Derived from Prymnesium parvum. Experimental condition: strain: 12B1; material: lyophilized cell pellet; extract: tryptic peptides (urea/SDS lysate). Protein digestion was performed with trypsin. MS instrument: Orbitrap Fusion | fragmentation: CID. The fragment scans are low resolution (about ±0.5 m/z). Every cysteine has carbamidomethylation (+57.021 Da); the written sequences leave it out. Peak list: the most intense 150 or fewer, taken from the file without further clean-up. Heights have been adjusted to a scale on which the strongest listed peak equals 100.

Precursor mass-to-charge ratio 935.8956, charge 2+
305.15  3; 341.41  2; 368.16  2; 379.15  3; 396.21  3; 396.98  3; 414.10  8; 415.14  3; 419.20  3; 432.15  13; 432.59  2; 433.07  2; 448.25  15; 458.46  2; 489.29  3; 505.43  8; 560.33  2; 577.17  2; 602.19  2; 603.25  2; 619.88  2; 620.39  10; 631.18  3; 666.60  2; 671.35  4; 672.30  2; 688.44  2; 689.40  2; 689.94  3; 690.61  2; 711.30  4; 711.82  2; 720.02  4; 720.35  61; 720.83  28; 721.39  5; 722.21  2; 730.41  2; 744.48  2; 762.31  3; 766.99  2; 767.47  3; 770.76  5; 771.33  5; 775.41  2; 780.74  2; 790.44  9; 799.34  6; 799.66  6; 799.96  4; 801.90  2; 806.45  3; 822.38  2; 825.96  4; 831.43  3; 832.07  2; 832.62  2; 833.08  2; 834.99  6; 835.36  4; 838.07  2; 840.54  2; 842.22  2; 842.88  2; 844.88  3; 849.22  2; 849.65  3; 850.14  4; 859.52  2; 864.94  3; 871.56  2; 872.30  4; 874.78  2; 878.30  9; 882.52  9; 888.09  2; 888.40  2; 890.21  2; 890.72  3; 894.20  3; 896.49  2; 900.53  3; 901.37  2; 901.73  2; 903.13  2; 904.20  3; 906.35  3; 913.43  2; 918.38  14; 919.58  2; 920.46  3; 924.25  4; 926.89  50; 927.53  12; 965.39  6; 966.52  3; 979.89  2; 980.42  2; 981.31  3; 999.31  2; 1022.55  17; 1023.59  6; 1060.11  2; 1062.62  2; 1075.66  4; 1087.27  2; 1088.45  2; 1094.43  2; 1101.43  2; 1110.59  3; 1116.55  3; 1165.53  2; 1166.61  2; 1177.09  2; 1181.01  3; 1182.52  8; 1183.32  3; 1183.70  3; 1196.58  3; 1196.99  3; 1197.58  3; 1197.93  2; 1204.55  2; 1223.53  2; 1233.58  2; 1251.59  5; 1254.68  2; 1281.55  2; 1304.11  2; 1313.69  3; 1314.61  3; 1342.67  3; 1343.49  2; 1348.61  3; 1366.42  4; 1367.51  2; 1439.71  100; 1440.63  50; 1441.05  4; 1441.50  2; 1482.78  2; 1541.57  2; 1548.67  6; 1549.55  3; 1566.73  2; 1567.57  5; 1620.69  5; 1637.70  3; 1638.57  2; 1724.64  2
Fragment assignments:
305.15,y3
505.43,y5
620.39,y6
767.47,y7
1022.55,y10
1182.52,y11
1342.67,y12
1439.71,y13
720.35,y13++
432.15,b5
849.22,b8
906.35,b9
1251.59,b12
1366.42,b13
1566.73,b15
1637.70,b16
1724.64,b17
790.44,y15-H2O++
414.10,b5-H2O
671.35,b7-H2O
831.43,b8-H2O
1233.58,b12-H2O
1348.61,b13-H2O
1548.67,b15-H2O
878.30,y17++ or a9
926.89,prec-H2O++
415.14,b5-H2O M+1
672.30,b7-H2O M+1
1023.59,y10 M+1
1183.32,y11 M+1
1343.49,y12 M+1
1367.51,b13 M+1
1440.63,y13 M+1
1549.55,b15-H2O M+1
1638.57,b16 M+1
Sequences that fit:
- DSAGTPCCGPTFDSLASK (very high)
PTMs: only the fixed ones
Theoretical neutral mass: 1869.7873 Da
Matched intensity: 53%
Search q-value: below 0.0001
Residues the ladder does not order: D1-T5, P10-T11, S14-L15